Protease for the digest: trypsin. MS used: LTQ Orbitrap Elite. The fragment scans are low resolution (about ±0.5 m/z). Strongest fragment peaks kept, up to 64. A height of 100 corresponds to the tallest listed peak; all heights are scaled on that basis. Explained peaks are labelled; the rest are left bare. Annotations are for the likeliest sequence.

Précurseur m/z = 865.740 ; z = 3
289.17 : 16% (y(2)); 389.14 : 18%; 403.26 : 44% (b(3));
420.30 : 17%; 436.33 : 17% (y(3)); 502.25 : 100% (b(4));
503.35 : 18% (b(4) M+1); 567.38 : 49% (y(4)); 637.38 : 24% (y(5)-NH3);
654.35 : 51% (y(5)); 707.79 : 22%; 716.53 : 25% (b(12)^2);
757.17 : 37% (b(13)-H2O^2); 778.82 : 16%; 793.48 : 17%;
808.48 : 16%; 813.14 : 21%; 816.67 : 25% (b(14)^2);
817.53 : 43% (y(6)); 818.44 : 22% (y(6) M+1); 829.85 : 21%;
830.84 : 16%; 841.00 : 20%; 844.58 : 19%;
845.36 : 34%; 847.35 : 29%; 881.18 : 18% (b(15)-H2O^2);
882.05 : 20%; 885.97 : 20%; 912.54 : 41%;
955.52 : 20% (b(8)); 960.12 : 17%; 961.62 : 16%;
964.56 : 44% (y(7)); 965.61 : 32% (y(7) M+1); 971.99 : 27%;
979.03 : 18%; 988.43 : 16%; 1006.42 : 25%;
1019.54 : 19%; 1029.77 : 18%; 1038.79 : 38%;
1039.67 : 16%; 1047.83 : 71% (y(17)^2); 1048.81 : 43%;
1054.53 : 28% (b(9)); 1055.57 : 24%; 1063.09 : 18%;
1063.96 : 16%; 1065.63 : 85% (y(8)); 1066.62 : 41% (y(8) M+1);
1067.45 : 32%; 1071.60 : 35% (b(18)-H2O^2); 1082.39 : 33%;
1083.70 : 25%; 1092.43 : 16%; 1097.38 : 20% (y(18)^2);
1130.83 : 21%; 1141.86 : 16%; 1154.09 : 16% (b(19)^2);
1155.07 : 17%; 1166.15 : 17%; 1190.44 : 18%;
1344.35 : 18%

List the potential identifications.
1. IC(cam)EVPPMQVFETVTFYSMFNR (99%)

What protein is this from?
NADH-ubiquinone oxidoreductase, mitochondrial, putative (Tb07.33N13.230, Q582M4), residues 103 to 123.